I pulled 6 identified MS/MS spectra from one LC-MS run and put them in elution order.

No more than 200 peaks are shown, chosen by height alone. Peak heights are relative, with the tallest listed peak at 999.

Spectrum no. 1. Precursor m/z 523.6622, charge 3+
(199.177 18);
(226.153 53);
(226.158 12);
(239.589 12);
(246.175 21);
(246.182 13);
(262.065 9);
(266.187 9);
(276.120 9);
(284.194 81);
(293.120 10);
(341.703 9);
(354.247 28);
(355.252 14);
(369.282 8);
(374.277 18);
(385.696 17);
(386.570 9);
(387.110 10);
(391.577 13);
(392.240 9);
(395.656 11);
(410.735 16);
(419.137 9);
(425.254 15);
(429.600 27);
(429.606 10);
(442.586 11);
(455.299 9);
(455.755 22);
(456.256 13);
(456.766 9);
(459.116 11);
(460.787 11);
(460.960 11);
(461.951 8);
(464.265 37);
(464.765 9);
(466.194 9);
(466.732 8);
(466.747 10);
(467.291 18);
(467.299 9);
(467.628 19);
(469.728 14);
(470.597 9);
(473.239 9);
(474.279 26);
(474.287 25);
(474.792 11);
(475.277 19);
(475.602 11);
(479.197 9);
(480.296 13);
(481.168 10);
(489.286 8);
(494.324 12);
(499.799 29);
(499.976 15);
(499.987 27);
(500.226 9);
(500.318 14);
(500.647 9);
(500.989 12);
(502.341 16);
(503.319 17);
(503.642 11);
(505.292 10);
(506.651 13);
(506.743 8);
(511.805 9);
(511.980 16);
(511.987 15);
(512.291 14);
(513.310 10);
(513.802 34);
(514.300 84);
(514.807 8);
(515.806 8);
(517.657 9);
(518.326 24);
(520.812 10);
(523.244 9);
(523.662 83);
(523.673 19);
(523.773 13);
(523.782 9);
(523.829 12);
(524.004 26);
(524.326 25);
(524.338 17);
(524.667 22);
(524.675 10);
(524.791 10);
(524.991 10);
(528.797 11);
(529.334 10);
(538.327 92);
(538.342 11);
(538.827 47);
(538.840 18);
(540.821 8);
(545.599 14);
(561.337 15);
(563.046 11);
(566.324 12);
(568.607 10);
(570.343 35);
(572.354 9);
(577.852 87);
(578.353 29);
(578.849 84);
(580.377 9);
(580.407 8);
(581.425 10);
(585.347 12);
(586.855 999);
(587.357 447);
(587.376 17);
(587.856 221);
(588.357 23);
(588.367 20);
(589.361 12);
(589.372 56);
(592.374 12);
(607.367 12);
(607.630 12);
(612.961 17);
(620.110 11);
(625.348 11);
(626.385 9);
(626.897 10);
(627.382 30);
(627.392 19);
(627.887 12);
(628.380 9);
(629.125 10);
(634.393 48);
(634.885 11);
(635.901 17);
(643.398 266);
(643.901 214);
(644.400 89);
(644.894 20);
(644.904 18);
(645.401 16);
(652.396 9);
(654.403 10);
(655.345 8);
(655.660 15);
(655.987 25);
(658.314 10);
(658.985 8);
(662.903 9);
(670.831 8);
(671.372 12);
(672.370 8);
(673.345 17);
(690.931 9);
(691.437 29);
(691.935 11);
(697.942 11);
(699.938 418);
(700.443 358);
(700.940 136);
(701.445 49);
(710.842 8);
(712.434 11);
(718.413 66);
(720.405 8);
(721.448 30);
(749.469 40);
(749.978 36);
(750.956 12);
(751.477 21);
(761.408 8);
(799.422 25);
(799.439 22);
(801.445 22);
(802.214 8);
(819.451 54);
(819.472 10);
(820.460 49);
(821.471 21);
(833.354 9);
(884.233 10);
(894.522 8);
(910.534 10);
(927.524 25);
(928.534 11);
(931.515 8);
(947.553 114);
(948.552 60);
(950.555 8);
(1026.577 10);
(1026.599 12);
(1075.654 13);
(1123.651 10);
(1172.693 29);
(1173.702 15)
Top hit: AVLLPKKTESQKVK
Conf.: 99%
Close rivals: none found
Elemental formula: C71H129N19O20 | Protein: Histone H2A.J (H2aj, Q8R1M2) | Taxon: Mus musculus
Peak identities:
  246.182 y2
  266.187 b3-H2O
  284.194 b3
  354.247 int PKK
  355.252 int PKK iso1
  374.277 y3
  455.299 int PKKT
  473.239 int ESQK
  474.279 y8++
  494.324 b5
  499.987 y13+++
  500.318 y13+++ iso1
  502.341 y4
  517.657 precursor-H2O+++
  523.662 precursor+++
  538.327 y9++
  538.827 y9++ iso1
  577.852 y10-H2O++
  578.353 y10-H2O++ iso1
  586.855 y10++
  587.357 y10++ iso1
  587.856 y10++ iso2
  588.357 y10++ iso3
  589.372 y5
  634.393 y11-H2O++
  634.885 y11-NH3++
  643.398 y11++
  643.901 y11++ iso1
  644.400 y11++ iso2
  644.904 y11++ iso3
  671.372 int PKKTES
  672.370 int PKKTES iso1
  690.931 y12-H2O++
  691.437 y12-NH3++
  691.935 y12-NH3++ iso1
  699.938 y12++
  700.443 y12++ iso1
  700.940 y12++ iso2
  701.445 y12++ iso3
  718.413 y6
  749.469 y13++
  801.445 y7-H2O
  819.451 y7
  820.460 y7 iso1
  821.471 y7 iso2
  947.553 y8
  948.552 y8 iso1
  1075.654 y9
  1172.693 y10
  1173.702 y10 iso1

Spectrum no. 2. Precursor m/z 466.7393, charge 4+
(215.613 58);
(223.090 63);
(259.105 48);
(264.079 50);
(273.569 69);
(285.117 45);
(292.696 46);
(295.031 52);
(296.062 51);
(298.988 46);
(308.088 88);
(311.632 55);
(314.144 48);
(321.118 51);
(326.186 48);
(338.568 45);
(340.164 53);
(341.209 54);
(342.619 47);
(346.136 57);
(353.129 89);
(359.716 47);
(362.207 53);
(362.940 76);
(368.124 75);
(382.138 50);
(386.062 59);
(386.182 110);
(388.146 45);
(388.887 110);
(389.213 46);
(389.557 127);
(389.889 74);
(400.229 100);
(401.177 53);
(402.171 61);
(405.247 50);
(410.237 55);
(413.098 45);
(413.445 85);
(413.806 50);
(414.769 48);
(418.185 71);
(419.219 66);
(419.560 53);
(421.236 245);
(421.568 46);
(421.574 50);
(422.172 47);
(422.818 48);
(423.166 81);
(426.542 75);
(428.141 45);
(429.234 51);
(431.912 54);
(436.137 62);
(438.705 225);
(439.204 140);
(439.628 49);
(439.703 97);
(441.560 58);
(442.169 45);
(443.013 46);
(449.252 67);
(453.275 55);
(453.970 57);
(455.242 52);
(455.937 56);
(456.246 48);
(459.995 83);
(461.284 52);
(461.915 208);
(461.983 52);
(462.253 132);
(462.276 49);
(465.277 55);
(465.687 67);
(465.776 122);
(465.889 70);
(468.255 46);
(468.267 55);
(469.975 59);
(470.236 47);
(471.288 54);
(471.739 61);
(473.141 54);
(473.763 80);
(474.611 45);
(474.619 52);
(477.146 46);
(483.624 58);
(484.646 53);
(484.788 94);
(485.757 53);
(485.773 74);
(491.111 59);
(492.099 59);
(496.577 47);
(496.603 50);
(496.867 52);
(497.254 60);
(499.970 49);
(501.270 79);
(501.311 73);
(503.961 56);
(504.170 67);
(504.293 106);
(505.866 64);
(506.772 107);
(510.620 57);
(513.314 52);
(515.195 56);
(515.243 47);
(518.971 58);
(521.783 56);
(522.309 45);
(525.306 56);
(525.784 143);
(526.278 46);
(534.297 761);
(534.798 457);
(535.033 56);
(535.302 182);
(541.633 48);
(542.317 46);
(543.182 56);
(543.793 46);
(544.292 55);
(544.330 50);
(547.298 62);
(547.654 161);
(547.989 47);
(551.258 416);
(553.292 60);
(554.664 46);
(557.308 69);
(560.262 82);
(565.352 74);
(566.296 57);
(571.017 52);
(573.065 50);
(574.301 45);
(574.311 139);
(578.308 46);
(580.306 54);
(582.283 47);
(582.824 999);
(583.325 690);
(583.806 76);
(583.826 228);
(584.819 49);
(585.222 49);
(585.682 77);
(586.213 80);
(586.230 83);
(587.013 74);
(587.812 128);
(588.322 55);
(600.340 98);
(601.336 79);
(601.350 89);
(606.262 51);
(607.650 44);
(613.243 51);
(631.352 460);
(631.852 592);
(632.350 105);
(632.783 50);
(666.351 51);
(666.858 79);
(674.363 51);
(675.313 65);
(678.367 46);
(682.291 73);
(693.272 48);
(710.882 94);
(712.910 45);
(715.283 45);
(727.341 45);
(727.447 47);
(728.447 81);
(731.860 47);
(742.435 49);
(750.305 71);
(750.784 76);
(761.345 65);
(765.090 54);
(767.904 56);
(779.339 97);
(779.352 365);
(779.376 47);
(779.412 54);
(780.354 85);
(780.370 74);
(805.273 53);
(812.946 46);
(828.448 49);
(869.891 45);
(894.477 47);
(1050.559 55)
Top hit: GNSADSAPPPGRHGQLFR
Conf.: 90%
Close rivals: none found
Elemental formula: C79H122N28O25 | Protein: NLR family member X1 (Nlrx1, Q3TL44) | Taxon: Mus musculus
Peak identities:
  259.105 b3
  388.146 int NSAD
  388.887 y10+++
  421.236 y11+++
  421.568 y11+++ iso1
  421.574 y11+++ iso1
  428.141 b5-NH3
  485.773 y8++
  525.784 y9-NH3++
  534.297 y9++
  534.798 y9++ iso1
  535.302 y9++ iso2
  574.311 y10-NH3++
  582.824 y10++
  583.325 y10++ iso1
  583.826 y10++ iso2
  585.222 b7-H2O
  586.213 b7-NH3
  631.352 y11++
  631.852 y11++ iso1
  632.350 y11++ iso2
  666.858 y12++
  682.291 b8-H2O
  767.904 y14++
  779.339 b9-H2O
  1050.559 y9-NH3

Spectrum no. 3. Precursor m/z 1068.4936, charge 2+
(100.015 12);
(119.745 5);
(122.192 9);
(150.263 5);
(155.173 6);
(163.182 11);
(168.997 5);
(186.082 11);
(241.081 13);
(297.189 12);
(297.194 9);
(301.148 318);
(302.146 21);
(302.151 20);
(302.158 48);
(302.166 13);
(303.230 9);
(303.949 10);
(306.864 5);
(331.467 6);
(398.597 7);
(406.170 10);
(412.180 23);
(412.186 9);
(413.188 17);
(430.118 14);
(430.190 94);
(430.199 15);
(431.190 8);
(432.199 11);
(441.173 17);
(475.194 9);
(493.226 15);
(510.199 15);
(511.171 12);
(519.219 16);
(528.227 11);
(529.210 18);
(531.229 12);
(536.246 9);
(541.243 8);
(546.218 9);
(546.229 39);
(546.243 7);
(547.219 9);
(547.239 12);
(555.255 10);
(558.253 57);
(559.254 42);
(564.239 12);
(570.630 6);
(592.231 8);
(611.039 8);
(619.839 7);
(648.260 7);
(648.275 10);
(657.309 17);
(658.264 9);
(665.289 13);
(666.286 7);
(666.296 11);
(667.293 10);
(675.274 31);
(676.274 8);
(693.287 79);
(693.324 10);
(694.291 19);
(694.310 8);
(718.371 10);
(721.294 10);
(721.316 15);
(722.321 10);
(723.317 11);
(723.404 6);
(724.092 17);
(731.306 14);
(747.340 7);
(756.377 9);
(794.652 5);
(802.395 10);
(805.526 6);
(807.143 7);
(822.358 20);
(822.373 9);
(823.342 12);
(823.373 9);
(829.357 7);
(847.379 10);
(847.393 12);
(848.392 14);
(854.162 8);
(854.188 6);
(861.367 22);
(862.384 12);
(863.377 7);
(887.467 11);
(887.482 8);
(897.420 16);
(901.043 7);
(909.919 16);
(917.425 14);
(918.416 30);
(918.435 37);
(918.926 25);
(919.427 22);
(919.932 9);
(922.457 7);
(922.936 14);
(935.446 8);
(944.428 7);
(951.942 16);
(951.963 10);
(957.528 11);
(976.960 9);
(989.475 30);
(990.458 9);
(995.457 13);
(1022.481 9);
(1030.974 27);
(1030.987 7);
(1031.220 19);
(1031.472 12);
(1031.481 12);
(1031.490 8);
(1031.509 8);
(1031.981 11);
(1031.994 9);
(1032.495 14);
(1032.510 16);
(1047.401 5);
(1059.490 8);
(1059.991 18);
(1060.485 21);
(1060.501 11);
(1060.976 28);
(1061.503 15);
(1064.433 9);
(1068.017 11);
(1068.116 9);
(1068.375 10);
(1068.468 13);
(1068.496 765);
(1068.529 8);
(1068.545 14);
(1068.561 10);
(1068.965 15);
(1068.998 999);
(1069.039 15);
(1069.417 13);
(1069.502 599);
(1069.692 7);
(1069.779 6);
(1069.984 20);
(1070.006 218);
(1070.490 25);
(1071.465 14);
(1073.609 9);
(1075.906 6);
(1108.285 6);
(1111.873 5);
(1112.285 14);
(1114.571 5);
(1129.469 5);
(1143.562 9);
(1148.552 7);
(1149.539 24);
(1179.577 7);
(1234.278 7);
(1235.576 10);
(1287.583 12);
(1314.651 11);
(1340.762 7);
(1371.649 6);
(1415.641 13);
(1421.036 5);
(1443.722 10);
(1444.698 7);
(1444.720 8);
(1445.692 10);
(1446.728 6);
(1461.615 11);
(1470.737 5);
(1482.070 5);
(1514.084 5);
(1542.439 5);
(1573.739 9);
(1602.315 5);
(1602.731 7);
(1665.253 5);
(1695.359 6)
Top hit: FSGGGSAEPAKPDITYQEPQG
Conf.: 99%
Close rivals: none found
Elemental formula: C93H138N24O34
Peak identities:
  297.194 int PAK
  301.148 y3
  302.151 y3 iso1
  406.170 b5
  412.180 y4-H2O
  430.190 y4
  431.190 y4 iso1
  475.194 b6-H2O
  493.226 int DITY
  536.246 a7
  546.229 b7-H2O
  558.253 y5
  559.254 y5 iso1
  564.239 b7
  665.289 a8
  666.296 a8 iso1
  675.274 b8-H2O
  676.274 b8-H2O iso1
  693.287 b8
  694.291 b8 iso1
  721.316 y6
  722.321 y6 iso1
  822.358 y7
  861.367 b10
  909.919 b18-NH3++
  917.425 y8-H2O
  918.416 y8-NH3
  918.435 b18++
  919.427 y8-NH3 iso1
  922.936 y18++
  935.446 y8
  989.475 b11
  1022.481 b20-NH3++
  1030.974 b20++
  1031.472 b20++ iso1
  1059.490 precursor-H2O++
  1059.991 precursor-NH3++
  1060.485 precursor-NH3++ iso1
  1060.501 precursor-NH3++ iso1
  1068.496 precursor++
  1314.651 b14
  1443.722 y13
  1444.720 y13 iso1

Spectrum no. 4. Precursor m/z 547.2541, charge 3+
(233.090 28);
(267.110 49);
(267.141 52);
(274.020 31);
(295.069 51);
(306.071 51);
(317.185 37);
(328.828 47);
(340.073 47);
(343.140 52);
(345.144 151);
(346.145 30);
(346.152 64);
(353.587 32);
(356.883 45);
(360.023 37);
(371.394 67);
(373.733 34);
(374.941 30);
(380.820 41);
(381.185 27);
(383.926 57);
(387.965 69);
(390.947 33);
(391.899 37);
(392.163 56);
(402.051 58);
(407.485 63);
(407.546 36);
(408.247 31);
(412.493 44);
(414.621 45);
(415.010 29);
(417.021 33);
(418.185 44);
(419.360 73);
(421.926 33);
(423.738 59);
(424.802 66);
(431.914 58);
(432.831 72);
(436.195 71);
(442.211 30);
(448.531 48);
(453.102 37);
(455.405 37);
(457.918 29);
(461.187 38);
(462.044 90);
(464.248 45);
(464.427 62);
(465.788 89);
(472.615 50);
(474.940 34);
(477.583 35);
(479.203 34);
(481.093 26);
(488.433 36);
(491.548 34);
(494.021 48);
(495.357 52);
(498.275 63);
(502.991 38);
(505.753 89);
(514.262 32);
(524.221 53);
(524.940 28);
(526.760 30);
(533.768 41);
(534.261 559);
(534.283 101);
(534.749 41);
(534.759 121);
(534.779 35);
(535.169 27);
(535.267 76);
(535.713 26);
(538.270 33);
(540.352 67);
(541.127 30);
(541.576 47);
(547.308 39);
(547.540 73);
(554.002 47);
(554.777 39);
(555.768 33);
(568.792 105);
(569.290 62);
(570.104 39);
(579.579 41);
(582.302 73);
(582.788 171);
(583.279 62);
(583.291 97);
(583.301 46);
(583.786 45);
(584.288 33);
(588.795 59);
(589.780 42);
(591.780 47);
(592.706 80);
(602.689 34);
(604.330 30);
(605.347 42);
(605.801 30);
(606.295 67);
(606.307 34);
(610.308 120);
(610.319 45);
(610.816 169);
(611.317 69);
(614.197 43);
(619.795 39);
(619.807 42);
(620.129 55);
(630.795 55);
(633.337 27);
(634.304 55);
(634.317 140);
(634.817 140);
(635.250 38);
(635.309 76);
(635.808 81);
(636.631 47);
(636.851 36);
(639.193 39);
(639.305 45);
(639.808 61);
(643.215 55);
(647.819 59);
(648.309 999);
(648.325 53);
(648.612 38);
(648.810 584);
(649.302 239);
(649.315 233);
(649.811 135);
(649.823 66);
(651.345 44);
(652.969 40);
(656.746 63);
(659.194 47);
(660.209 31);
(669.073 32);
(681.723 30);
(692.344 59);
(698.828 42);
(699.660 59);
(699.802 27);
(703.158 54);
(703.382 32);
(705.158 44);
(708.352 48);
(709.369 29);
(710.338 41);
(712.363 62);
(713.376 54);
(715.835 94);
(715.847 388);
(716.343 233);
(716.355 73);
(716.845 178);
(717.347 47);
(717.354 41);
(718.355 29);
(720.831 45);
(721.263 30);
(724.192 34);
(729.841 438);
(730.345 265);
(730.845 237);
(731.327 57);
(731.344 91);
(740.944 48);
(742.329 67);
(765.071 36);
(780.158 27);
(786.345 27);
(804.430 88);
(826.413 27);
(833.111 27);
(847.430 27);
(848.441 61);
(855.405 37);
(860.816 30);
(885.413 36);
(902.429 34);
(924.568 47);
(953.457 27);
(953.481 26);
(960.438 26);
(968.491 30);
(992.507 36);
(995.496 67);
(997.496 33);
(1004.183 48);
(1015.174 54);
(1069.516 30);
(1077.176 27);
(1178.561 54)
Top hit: GYGWPRHVGGPMYY
Conf.: 99%
Close rivals: none found
Elemental formula: C78H102N20O18S | Protein: Peroxisomal bifunctional enzyme (Ehhadh, Q9DBM2) | Taxon: Mus musculus
Peak identities:
  345.144 y2
  346.145 y2 iso1
  392.163 int PMY
  505.753 b9++
  534.261 b10++
  534.759 b10++ iso1
  541.576 precursor-NH3+++
  547.308 int PRHVG
  582.788 b11++
  583.291 b11++ iso1
  604.330 int PRHVGG
  639.305 b12-H2O++
  639.808 b12-H2O++ iso1
  648.309 b12++
  648.810 b12++ iso1
  649.315 b12++ iso2
  649.811 b12++ iso3
  710.338 y12++
  720.831 b13-H2O++
  729.841 b13++
  730.345 b13++ iso1
  730.845 b13++ iso2
  731.344 b13++ iso3
  786.345 y7
  953.481 b8

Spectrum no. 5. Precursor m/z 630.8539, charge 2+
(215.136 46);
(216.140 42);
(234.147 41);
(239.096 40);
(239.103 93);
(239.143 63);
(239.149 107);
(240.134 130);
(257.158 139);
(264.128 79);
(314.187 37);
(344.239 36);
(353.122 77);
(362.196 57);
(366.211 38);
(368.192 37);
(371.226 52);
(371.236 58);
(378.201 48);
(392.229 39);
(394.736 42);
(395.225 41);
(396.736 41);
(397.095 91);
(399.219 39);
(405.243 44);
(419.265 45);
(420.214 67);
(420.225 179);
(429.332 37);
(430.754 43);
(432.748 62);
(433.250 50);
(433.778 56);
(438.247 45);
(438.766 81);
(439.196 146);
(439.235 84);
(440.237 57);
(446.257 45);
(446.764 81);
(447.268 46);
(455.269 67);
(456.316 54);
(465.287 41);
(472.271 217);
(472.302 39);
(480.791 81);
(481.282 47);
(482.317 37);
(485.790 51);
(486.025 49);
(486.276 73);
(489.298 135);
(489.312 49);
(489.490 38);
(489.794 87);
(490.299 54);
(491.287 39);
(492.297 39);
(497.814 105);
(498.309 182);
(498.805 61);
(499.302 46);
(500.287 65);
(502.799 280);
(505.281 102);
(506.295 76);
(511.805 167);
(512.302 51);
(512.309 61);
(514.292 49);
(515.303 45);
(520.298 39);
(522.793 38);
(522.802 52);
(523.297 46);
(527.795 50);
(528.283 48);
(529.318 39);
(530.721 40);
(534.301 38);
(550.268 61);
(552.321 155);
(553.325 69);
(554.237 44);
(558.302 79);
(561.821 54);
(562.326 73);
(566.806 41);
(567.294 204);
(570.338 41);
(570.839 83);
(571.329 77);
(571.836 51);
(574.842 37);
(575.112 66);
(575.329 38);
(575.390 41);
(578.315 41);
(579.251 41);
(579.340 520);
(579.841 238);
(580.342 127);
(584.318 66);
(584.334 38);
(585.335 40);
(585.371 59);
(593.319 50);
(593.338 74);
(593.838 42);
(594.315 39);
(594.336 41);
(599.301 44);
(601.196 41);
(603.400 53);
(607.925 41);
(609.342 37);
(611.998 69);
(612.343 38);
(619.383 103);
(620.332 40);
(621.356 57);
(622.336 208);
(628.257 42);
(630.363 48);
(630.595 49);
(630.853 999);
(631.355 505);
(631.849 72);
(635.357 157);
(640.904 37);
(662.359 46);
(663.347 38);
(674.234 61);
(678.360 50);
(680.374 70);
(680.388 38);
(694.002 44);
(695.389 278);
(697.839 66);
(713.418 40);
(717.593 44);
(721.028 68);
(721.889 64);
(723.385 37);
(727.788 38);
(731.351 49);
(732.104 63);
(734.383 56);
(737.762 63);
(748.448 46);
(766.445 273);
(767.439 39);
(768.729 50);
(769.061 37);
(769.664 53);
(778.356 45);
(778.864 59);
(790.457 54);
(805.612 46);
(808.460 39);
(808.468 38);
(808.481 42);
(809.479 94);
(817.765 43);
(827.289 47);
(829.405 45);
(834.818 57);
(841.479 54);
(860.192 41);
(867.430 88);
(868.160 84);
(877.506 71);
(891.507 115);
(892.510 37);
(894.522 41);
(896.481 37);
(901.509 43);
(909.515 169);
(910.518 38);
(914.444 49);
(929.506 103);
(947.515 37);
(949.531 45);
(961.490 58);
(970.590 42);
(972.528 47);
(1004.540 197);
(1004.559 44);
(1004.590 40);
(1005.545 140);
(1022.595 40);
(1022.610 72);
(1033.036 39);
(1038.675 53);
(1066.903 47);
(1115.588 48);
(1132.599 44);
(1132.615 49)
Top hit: KQYFKITLYG
Conf.: 99%
Close rivals: none found
Elemental formula: C62H93N13O15
Peak identities:
  239.103 y2
  239.149 b2-H2O
  240.134 b2-NH3
  257.158 b2
  378.201 int TLY
  392.229 a3
  420.225 b3
  439.196 int QYF
  439.235 int YFK
  446.257 b7-H2O++
  455.269 b7++
  456.316 int KITL
  490.299 int FKIT
  491.287 int ITLY
  502.799 b8-H2O++
  511.805 b8++
  512.302 b8++ iso1
  512.309 b8++ iso1
  550.268 b4-NH3
  552.321 int YFKI
  553.325 int YFKI iso1
  558.302 y9-NH3++
  566.806 y9++
  567.294 b4
  584.334 b9-H2O++
  593.338 b9++
  593.838 b9++ iso1
  594.336 b9++ iso2
  622.336 precursor-NH3++
  630.853 precursor++
  631.355 precursor++ iso1
  678.360 b5-NH3
  695.389 b5
  790.457 b6-H2O
  808.468 b6
  841.479 y7
  891.507 b7-H2O
  892.510 b7-H2O iso1
  909.515 b7
  910.518 b7 iso1
  1004.540 y8
  1004.590 b8-H2O
  1005.545 y8 iso1
  1022.610 b8
  1115.588 y9-NH3
  1132.615 y9

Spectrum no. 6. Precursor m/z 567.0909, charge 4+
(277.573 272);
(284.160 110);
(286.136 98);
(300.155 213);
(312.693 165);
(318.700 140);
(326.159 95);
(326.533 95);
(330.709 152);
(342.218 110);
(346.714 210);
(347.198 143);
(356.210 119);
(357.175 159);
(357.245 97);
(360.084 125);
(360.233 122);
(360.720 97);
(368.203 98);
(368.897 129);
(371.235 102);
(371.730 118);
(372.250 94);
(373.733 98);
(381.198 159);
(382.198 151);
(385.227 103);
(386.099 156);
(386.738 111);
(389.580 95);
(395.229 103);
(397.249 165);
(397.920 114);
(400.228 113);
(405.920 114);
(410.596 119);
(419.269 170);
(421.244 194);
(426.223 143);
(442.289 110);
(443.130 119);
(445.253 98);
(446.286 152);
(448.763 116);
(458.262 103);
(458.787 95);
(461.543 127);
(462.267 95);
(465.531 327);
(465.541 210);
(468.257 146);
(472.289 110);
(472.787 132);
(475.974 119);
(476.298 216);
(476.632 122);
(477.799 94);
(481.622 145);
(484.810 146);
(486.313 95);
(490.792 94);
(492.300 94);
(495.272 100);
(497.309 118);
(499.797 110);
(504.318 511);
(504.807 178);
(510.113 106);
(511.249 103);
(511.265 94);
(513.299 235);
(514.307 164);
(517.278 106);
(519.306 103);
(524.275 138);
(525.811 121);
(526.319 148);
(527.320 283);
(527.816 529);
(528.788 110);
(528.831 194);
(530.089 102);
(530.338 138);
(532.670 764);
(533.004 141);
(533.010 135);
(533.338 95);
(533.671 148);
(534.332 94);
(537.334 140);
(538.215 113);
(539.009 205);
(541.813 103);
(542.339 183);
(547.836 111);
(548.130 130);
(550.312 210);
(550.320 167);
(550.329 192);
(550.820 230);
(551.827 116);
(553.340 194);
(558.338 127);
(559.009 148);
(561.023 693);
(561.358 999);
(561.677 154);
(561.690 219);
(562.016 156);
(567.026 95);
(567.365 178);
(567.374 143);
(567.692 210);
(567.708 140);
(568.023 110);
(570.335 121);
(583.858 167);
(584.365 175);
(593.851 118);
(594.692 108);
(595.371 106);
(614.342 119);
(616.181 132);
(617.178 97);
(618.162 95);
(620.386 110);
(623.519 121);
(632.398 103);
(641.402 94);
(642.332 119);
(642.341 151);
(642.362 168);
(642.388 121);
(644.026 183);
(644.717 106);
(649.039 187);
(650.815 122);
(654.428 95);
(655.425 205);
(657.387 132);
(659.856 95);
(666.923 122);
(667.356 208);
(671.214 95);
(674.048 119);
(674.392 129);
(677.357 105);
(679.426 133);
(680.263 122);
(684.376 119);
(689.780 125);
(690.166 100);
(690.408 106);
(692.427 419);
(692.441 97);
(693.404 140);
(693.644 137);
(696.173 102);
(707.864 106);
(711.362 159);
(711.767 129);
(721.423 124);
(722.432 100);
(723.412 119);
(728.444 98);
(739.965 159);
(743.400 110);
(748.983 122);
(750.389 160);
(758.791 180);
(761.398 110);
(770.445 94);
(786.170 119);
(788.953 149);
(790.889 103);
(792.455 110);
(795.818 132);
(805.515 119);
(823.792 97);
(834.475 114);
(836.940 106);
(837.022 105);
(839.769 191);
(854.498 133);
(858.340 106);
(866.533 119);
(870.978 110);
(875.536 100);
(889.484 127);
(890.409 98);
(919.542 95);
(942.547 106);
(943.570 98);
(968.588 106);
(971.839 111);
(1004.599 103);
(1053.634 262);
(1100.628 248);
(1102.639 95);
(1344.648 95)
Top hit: AKEALKEAVILPIKFPHLFT
Conf.: 90%
Close rivals: none found
Elemental formula: C110H177N25O26
Peak identities:
  312.693 b6-NH3++
  381.198 y6++
  389.580 b11+++
  421.244 b8++
  445.253 y7++
  462.267 b9-NH3++
  513.299 b5
  514.307 b5 iso1
  517.278 y4
  527.320 b10++
  541.813 y9-NH3++
  550.320 y9++
  583.858 b11++
  584.365 b11++ iso1
  632.398 b12++
  641.402 b6
  743.400 y6-H2O
  761.398 y6
  770.445 b7
  866.533 b16-NH3++
  889.484 y7
  943.570 b17++
  1053.634 b10

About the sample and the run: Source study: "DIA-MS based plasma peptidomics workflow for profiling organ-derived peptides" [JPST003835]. The sample material stems from Mus musculus. Conditions of this sample: material: kidney; extract: endogenous peptide extract. Digestion protocol: none (no protease). Note that the instrument was timsTOF HT.